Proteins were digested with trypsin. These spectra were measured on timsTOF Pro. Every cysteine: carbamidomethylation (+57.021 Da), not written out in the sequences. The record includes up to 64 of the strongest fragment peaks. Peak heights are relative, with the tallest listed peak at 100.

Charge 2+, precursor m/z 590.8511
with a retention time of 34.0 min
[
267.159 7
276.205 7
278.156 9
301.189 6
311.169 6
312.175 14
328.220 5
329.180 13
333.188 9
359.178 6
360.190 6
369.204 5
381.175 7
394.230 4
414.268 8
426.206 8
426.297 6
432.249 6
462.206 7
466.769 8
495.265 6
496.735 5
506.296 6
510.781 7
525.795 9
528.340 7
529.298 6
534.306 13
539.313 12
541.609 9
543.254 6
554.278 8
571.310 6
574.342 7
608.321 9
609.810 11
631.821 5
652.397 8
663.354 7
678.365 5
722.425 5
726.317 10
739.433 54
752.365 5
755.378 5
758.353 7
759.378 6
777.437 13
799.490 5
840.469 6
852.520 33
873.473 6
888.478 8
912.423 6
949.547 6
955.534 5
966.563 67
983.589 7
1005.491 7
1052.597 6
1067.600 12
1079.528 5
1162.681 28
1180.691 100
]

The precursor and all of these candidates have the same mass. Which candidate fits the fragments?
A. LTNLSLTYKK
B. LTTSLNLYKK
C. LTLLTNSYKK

A - LTNLSLTYKK.

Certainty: almost certain
Matched peaks: 539.313 = y4, 652.397 = y5, 739.433 = y6, 852.520 = y7, 966.563 = y8, 1067.600 = y9, 534.306 = y9^2, 329.180 = b3, 529.298 = b5, 949.547 = y8-NH3, 525.795 = y9-NH3^2, 311.169 = b3-H2O, 888.478 = b8-H2O, 301.189 = a3, 1180.691 = precursor, 506.296 = internal-LTYK